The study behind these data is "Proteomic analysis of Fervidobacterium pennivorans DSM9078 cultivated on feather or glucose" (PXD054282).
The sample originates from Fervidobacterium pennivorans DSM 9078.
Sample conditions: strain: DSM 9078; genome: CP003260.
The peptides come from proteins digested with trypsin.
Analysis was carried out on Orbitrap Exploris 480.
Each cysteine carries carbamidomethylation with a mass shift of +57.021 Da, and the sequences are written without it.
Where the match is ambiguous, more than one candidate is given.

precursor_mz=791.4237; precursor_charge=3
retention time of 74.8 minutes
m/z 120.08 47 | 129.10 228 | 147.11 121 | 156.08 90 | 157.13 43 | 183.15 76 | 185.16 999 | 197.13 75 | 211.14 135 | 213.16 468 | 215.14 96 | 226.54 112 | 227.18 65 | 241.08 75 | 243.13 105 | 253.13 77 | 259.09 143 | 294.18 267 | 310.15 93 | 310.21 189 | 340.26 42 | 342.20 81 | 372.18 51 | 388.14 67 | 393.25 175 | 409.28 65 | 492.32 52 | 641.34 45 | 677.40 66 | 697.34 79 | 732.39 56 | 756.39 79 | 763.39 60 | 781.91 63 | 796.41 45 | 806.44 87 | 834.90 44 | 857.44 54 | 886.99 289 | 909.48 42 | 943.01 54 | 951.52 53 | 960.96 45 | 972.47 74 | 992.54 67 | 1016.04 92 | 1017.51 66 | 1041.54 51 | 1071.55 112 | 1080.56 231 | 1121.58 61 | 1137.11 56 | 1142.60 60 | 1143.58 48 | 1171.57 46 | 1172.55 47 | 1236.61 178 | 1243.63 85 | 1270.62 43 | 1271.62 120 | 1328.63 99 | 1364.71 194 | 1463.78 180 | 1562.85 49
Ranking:
#1 VLEEEPLVVKDESVENAVVFK - 99%
PTMs: none | Chemical formula: C107H174N24O36 | Precursor error: -1.3 ppm | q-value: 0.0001 | From protein: Small-conductance mechanosensitive channel (Ferpe_1522, H9UDJ7) | Neutral mass: 2371.249 Da | Order not shown by the fragments: S13-V14, N16-A17
Peak identities: 120.08 immonium F; 129.10 y1-H2O; 147.11 y1; 183.15 internal PL-CO; 185.16 a2; 197.13 y3++; 211.14 internal PL; 213.16 b2; 215.14 internal LE-CO; 241.08 internal EE-H2O; 243.13 internal LE; 259.09 internal EE; 294.18 y2; 310.21 internal PLV; 342.20 b3; 372.18 internal LEE; 388.14 internal EEE; 393.25 y3; 409.28 internal PLVV; 492.32 y4; 677.40 y6; 697.34 b6; 732.39 y13++; 806.44 y7; 886.99 y16++; 943.01 y17-NH3++; 951.52 y17++; 992.54 y9; 1016.04 y18++; 1071.55 y19-H2O++; 1080.56 y19++; 1121.58 y10; 1137.11 y20++; 1236.61 y11; 1364.71 y12; 1463.78 y13; 1562.85 y14
Probably co-isolated: LILVTAITPTPAGEGK/2 at m/z 790.97, with 227.18 b2; 340.26 b3; 756.39 y8; 857.44 y9; 1142.60 y12